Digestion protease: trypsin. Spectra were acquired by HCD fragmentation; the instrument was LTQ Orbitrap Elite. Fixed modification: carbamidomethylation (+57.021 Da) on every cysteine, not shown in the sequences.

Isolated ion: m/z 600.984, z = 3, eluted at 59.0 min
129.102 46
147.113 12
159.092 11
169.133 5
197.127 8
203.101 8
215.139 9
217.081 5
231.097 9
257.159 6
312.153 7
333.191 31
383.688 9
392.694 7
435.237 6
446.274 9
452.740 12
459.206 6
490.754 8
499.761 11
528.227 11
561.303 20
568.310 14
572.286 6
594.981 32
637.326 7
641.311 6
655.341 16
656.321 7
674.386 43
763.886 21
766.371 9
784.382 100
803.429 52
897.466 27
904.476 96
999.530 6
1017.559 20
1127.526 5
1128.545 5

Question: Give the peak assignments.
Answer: 129.102 y1-H2O, 147.113 y1, 159.092 imm. W, 169.133 internal PV-CO, 197.127 internal PV, 203.101 internal TE-CO, 215.139 internal LT, 217.081 internal SE, 231.097 internal TE, 257.159 b3, 312.153 internal PVD, 333.191 y2, 383.688 b8-H2O 2+, 392.694 b8 2+, 446.274 y3, 452.740 y7 2+, 459.206 internal TELD, 490.754 b10-H2O 2+, 499.761 b10 2+, 528.227 internal PVDSE, 561.303 y4, 568.310 b6, 594.981 precursor-H2O 3+, 637.326 b7-H2O, 641.311 internal PVDSEL, 655.341 b7, 674.386 y5, 763.886 y13-H2O 2+, 766.371 b8-H2O, 784.382 b8, 803.429 y6, 897.466 b9, 904.476 y7, 1017.559 y8

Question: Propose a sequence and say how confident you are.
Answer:
- GAKPVDSELTELDIWK (prob. 0.99)

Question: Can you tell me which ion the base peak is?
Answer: It is b8 at m/z 784.382: the first 8 residues (GAKPVDSE), charge 1+.

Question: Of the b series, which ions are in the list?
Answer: b3, b6, b7, b8, b9 and b10.